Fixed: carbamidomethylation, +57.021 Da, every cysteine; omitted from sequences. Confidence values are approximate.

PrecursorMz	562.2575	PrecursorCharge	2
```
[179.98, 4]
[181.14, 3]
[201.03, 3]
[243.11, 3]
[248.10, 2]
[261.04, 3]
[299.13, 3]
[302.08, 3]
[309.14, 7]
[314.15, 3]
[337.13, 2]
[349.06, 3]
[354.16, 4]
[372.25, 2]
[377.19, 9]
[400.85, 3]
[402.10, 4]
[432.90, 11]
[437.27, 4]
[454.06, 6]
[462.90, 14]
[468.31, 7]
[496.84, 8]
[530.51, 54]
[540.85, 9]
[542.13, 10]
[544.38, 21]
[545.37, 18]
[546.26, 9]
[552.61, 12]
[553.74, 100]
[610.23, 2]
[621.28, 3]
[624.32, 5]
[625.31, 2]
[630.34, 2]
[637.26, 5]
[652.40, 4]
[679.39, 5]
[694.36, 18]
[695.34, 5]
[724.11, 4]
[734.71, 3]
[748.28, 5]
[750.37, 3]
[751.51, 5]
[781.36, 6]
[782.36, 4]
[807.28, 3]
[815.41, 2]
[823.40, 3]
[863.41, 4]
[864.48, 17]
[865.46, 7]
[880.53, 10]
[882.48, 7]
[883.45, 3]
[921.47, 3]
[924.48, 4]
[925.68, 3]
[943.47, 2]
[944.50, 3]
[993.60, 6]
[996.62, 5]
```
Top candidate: MGAGLGHGM[Oxidation]DR[Label:13C(6)] - 99%
Modified residues: oxidation on M9 and a heavy SILAC label on R11
Monoisotopic mass: 1122.5006 Da
Precursor mass error: -0.1 ppm
Matched intensity: 17%
Backbone bonds with an ion: 6 of 10
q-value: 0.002
Protein match: Heterogeneous nuclear ribonucleoprotein M (HNRNPM, P52272)
Location: 419-429
Taxon: Homo sapiens
Order taken from the database: G2-A3, G4-L5, G8-D10
Explained peaks:
```
[179.98, 4] [?]
[181.14, 3] [?]
[201.03, 3] [?]
[243.11, 3] [?]
[248.10, 2] [?]
[261.04, 3] [?]
[299.13, 3] [b(4)-H2O]
[302.08, 3] [?]
[309.14, 7] [?]
[314.15, 3] [?]
[337.13, 2] [?]
[349.06, 3] [?]
[354.16, 4] [?]
[372.25, 2] [?]
[377.19, 9] [?]
[400.85, 3] [?]
[402.10, 4] [?]
[432.90, 11] [y(8)^2]
[437.27, 4] [?]
[454.06, 6] [?]
[462.90, 14] [?]
[468.31, 7] [?]
[496.84, 8] [y(10)^2]
[530.51, 54] [?]
[540.85, 9] [?]
[542.13, 10] [?]
[544.38, 21] [?]
[545.37, 18] [?]
[546.26, 9] [?]
[552.61, 12] [?]
[553.74, 100] [?]
[610.23, 2] [?]
[621.28, 3] [?]
[624.32, 5] [b(7)]
[625.31, 2] [b(7) M+1]
[630.34, 2] [?]
[637.26, 5] [y(5)]
[652.40, 4] [?]
[679.39, 5] [?]
[694.36, 18] [y(6)]
[695.34, 5] [y(6) M+1]
[724.11, 4] [?]
[734.71, 3] [?]
[748.28, 5] [?]
[750.37, 3] [?]
[751.51, 5] [?]
[781.36, 6] [?]
[782.36, 4] [?]
[807.28, 3] [?]
[815.41, 2] [?]
[823.40, 3] [?]
[863.41, 4] [?]
[864.48, 17] [y(8)]
[865.46, 7] [y(8) M+1]
[880.53, 10] [?]
[882.48, 7] [?]
[883.45, 3] [?]
[921.47, 3] [?]
[924.48, 4] [?]
[925.68, 3] [?]
[943.47, 2] [b(10)]
[944.50, 3] [?]
[993.60, 6] [?]
[996.62, 5] [?]
```

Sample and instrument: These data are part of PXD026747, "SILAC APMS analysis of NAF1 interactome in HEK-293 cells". Species of origin: Homo sapiens. The peptides come from proteins digested with trypsin. Instrument: LTQ Orbitrap Elite. Low-resolution MS/MS; allow 0.5 m/z on fragment masses.